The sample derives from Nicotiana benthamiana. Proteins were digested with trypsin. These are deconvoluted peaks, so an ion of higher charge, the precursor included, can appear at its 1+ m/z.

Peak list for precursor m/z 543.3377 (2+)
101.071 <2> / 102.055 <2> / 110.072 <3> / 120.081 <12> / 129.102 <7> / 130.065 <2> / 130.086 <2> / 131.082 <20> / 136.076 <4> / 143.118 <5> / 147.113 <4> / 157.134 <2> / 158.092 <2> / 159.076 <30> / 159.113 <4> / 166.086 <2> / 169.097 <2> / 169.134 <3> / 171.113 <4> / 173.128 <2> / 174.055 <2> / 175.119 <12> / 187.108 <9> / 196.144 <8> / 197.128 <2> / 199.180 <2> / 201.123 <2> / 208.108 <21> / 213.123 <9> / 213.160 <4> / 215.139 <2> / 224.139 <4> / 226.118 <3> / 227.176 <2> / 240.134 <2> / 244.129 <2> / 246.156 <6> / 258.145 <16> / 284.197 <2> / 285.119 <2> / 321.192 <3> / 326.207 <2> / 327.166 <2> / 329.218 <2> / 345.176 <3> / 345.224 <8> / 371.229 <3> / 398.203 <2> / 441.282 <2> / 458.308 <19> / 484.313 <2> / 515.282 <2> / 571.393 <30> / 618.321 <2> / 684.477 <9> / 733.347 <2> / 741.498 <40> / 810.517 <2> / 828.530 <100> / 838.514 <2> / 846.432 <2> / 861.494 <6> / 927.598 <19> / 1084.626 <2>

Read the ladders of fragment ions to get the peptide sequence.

The precursor, m/z 543.3377 with charge state 2+, has neutral mass 1084.661 Da.

y ladder as read from the C-terminus, with water plus a proton (19.018) as the base:
y1 175.119: +156.101 = R
y2 246.156: +71.037 = A
y3 345.224: +99.068 = V
y4 458.308: +113.084 = L/I
y5 571.393: +113.085 = L/I
y6 684.477: +113.084 = L/I
y7 741.498: +57.021 = G
y8 828.530: +87.032 = S
y9 927.598: +99.068 = V
From the last y ion to the intact peptide (MH+): 158.07 = a gap consistent with A + S, or G + T

b series, read from the N-terminus, beginning at a proton (1.007):
b2 159.076: +158.069 = a gap consistent with A + S, or G + T
b3 258.145: +99.069 = V
b4 345.176: +87.031 = S
b6 515.282: +170.106 = a gap consistent with A + V, or G + L/I

So far the sequence reads (158.069 Da)VSGLLLVAR, with masses in place of the unread parts. Leu and Ile weigh the same, so both are written L.

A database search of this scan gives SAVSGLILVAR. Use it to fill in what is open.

158.069 Da is SA, whose residues add up to 158.069.
Peptide mass: 1084.660 Da (calculated).

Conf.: 0.99
Peak annotations: {"828.530": "y(8)", "741.498": "y(7)", "159.076": "b(2)", "571.393": "y(5)", "131.082": "a(2)", "458.308": "y(4)", "927.598": "y(9)", "258.145": "b(3)", "175.119": "y(1)", "684.477": "y(6)", "187.108": "internal-VS", "345.224": "y(3)", "246.156": "y(2)", "143.118": "internal-AV-CO", "213.160": "internal-LV", "159.113": "internal-VS-CO", "171.113": "internal-AV", "371.229": "internal-SGLI", "345.176": "b(4)", "226.118": "internal-VSG-H2O", "169.097": "internal-VS-H2O", "810.517": "y(8)-H2O", "240.134": "b(3)-H2O", "158.092": "y(1)-NH3", "244.129": "internal-VSG", "284.197": "internal-GLI", "227.176": "internal-LI", "515.282": "b(6)", "199.180": "internal-LI-CO", "441.282": "y(4)-NH3", "327.166": "b(4)-H2O"}